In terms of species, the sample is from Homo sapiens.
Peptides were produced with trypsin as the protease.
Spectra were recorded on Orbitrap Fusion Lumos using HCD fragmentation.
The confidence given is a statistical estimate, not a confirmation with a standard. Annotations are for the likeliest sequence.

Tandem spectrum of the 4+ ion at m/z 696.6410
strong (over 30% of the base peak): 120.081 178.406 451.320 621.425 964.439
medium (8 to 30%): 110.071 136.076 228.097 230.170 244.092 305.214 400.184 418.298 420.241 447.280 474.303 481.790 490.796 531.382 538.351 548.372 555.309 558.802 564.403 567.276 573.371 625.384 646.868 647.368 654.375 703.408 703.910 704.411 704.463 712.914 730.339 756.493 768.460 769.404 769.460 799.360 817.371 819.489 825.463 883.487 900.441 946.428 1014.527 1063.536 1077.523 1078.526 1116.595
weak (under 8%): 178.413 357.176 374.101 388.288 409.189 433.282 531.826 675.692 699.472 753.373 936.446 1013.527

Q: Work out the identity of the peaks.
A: 451.320 y1, 538.351 y2, 625.384 y3, 825.463 y5, 1116.595 y8, 558.802 y8(2+), 1014.527 y17(2+), 418.298 b1, 531.382 b2, 699.472 b4, 756.493 b5, 447.280 b6(2+), 490.796 b7(2+), 481.790 b7-H2O(2+), 646.868 b11-H2O(2+), 703.408 b12-H2O(2+), 110.071 immonium H, 305.214 whole tag, 703.910 b12-H2O(2+) iso1

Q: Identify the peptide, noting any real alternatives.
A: (+304.21)-LLPAGHSVSGSLLMPGHEASSK(+304.21) (confidence 0.99)